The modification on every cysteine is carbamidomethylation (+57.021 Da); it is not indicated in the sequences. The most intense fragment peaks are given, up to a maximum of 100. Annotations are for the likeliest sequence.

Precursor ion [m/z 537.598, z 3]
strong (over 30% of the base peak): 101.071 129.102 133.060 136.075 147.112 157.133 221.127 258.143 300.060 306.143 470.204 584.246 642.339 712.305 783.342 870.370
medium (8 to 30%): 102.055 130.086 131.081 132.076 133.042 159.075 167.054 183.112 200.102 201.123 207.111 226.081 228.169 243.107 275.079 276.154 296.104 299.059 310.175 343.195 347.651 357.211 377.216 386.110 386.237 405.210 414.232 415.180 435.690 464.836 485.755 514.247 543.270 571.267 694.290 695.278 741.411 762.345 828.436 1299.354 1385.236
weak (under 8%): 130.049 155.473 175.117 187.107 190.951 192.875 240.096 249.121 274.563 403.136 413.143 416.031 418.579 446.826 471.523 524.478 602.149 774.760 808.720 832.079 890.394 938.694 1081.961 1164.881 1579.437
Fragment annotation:
147.112 → y1
310.175 → y2
470.204 → y3
584.246 → y4
712.305 → y5
783.342 → y6
870.370 → y7
435.690 → y7 2+
228.169 → b2
343.195 → b3
642.339 → b6
741.411 → b7
828.436 → b8
129.102 → y1-H2O
130.086 → y1-NH3
695.278 → y5-NH3
258.143 → int VSA
403.136 → int QNC
414.232 → int KN[+0.9840]GI
415.180 → int N[+0.9840]GIE
101.071 → imm. Q
102.055 → imm. E
133.042 → imm. C(cam)
136.075 → imm. Y
Sequence: VKN[+0.9840]GIEVSAQNCYK
Certainty: 98%
Alternatives: none close
Modifications: deamidation on N3; Formula: C68H111N19O24S; Share of listed intensity explained: 51%; Cleavages seen: 10 of 13; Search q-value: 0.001; Taxon: Brugia malayi; Observed mass: 1609.772 Da; Order not shown by the fragments: V1-K2, G4-E6

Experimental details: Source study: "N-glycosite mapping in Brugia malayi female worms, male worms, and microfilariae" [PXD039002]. The origin of the sample is Brugia malayi. The sample: material: whole worms; time: adult female; treatment: PNGase F deglycosylation in 18O water; extract: total tryptic peptides (no enrichment). Digestion: trypsin. Which instrument and fragmentation? Q Exactive and HCD.